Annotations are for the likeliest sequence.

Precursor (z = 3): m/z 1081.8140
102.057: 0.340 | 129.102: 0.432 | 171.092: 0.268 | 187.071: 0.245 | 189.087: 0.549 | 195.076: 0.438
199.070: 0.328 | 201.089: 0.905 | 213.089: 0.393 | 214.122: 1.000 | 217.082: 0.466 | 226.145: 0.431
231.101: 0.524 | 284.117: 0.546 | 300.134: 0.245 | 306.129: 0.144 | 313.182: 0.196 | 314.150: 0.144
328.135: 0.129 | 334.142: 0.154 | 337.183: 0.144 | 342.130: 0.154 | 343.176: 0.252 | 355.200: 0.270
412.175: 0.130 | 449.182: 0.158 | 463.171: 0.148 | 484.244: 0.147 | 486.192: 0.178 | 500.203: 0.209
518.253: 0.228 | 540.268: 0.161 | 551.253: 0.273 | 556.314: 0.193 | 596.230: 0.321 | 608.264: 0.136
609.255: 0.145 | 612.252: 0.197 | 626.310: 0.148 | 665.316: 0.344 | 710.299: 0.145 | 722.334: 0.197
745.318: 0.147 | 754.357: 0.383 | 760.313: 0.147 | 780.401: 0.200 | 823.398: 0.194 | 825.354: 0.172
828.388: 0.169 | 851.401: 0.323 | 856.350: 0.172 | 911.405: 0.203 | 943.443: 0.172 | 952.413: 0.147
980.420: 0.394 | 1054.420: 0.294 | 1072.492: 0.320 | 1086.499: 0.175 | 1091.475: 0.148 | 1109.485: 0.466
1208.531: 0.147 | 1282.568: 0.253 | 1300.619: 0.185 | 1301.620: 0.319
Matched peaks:
  306.129 y3
  1086.499 y19^2
  214.122 b2
  313.182 b3
  556.314 b5
  943.443 b9
  1072.492 b10
  1300.619 b12
  201.089 y2-H2O
  626.310 b6-NH3
  1282.568 b12-H2O
  334.142 internal FGE
  355.200 internal PKE
  102.057 imm. E
Match: VNVKDSEGNEIDPKEYFGEEEVAETESEA
Certainty: 0.90
PTMs: none; Molecular formula: C137H207N33O58; Matched intensity: 26%; Cleavages seen: 7 of 28; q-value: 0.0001; From protein: Trigger factor (tig, Q8NMZ9); Protein positions: 421-449; Organism: Corynebacterium glutamicum; Neutral mass: 3242.420 Da; Stretches of unproven order: V1-N2, K4-D5, S6-N9, I11-D12, P13-E26, S27-A29

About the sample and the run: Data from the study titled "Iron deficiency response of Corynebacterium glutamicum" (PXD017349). Species sampled: Corynebacterium glutamicum ATCC 13032. Conditions of this sample: strain: ATCC 13032; genotype: wild type; material: cells; medium: glucose minimal medium; time: late exponential phase; treatment: regular iron; dose: 36 µM iron. Peptides were produced with trypsin as the protease. MS/MS acquired on TripleTOF 6600.